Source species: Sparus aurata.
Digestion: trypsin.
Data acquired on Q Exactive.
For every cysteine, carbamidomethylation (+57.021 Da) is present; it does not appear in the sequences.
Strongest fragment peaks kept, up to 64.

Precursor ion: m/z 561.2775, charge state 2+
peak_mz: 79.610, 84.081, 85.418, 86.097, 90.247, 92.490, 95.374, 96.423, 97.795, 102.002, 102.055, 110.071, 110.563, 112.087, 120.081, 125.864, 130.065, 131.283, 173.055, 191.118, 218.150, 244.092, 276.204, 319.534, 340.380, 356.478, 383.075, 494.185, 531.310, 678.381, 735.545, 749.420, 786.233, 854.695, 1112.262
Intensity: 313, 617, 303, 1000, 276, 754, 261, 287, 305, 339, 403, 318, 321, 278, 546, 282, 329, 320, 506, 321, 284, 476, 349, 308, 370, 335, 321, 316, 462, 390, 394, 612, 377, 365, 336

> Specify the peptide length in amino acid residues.
It contains 11 residues.

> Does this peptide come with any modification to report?
No, there is none to report.

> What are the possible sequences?
GDAEAFALEAK (prob. 99%)

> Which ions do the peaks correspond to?
mz,ion
218.150,y2+
531.310,y5+
678.381,y6+
749.420,y7+
173.055,b2+
244.092,b3+
84.081,immonium K-NH3
86.097,immonium L/I
102.055,immonium E
120.081,immonium F